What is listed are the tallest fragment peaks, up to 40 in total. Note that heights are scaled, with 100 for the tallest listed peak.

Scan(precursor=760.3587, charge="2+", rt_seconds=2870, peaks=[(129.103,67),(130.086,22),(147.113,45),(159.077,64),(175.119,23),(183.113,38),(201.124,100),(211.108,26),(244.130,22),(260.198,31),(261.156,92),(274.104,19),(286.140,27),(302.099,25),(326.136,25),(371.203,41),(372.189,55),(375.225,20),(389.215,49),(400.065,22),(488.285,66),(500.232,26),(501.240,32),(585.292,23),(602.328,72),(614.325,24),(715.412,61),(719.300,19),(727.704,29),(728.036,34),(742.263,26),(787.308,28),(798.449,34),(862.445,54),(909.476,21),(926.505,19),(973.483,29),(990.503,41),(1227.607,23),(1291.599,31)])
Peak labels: y1 (147.113), y2 (261.156), y3 (389.215), y4 (488.285), y5 (602.328), y6 (715.412), y7 (862.445), y8 (990.503), b2 (286.140), y1-H2O (129.103), y1-NH3 (130.086), y2-NH3 (244.130), y3-H2O (371.203), y3-NH3 (372.189), y7-CH4SO (798.449), y8-CH4SO (926.505), y8-NH3 (973.483), a1 (159.077)
Top hit: (cam)-EVDEQM(ox)LNVQNK, likely
Neutral mass: 1518.703 Da

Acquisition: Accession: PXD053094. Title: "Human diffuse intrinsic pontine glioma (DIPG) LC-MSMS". This one is from Homo sapiens. Protease used: trypsin. The peptide ions were fragmented by HCD; the mass spectrometer was Q Exactive HF.